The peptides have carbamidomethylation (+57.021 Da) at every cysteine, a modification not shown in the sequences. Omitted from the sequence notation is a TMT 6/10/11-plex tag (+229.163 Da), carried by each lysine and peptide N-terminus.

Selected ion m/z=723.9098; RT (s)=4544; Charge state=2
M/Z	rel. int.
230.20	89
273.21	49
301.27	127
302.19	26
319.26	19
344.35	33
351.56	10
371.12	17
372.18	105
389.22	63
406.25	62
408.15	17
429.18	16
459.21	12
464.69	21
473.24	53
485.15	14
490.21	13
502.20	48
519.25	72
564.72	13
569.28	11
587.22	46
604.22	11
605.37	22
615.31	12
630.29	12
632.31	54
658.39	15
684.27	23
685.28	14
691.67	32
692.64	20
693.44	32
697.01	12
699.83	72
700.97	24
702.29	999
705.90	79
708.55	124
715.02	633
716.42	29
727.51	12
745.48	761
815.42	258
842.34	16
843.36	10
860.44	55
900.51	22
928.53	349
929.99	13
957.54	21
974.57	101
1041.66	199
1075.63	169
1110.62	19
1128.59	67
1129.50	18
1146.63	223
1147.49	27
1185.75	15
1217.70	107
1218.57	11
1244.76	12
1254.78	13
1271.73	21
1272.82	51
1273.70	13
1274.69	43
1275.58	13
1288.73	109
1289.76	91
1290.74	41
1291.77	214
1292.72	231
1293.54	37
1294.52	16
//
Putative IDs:
  AATNDLIISGSR (almost certain)
Elemental formula: C58[13C]4H108N17[15N]O21
Calculated mass: 1445.8041 Da
Precursor mass error: +0.7 ppm
Matched intensity: 71%
Backbone bonds with an ion: 9 of 11
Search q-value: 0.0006
Source protein: Guanine nucleotide-binding protein (PAPYR_234, A0ABQ8UVT2)
Species: Paratrimastix pyriformis
Cleavage: one end was not made by the enzyme
Annotation: a1+ 273.21, b1+ 301.27, a2+ 344.35, b2+ 372.18, y4-NH3+ 389.22, y4+ 406.25, b3+ 473.24, y5-NH3+ 502.20, y5+ 519.25, b4+ 587.22, y6+ 632.31, b5-H2O+ 684.27, b5+ 702.29, prec-H2O++ 715.02, y7+ 745.48, b6+ 815.42, y8+ 860.44, a7+ 900.51, b7+ 928.53, y9-NH3+ 957.54, y9+ 974.57, b8+ 1041.66, y10+ 1075.63, y11+ 1146.63, y11+ M+1 1147.49, b11+ 1272.82, b11+ M+1 1273.70

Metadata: The sample derives from Paratrimastix pyriformis. Recorded for this sample: material: cells; tmt channels: differential centrifugation subcellular fractions (LOPIT). Proteins were proteolysed with trypsin. Recorded with CID fragmentation (instrument: Orbitrap Fusion). MS2 resolution: low (0.5 m/z tolerance).